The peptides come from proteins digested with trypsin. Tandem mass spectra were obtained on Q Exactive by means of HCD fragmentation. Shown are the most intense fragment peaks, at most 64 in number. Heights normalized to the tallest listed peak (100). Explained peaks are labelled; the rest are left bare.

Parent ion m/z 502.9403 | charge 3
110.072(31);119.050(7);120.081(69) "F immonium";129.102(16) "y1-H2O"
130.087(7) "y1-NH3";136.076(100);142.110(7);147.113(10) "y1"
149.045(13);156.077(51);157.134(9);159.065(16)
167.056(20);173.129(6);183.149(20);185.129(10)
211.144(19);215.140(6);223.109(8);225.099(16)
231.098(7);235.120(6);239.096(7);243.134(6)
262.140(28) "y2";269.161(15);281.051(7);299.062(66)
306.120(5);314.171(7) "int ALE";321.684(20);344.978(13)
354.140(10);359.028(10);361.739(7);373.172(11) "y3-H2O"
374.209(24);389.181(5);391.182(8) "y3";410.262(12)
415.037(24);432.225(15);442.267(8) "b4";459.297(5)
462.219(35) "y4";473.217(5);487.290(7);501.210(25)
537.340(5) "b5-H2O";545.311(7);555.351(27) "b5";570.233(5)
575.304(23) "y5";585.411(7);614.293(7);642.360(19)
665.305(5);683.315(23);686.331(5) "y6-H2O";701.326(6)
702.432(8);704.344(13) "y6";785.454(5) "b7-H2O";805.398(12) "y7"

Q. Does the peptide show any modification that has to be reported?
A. No modifications to list.

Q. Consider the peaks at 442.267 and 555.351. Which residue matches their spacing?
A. The observed gap, 113.084, agrees with the residue mass of leucine or isoleucine (L/I), 113.084.

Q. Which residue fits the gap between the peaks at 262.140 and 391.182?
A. Peak-to-peak difference 129.042; matches glutamate (E), residue mass 129.043.

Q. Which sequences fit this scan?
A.
#1 KALELFTEIAEDK	0.99

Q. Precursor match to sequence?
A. The error is +0.9 ppm, given a calculated m/z of 502.9399.

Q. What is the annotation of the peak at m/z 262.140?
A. m/z 262.140 is due to y2, that is, the last 2 residues (DK), charge 1+.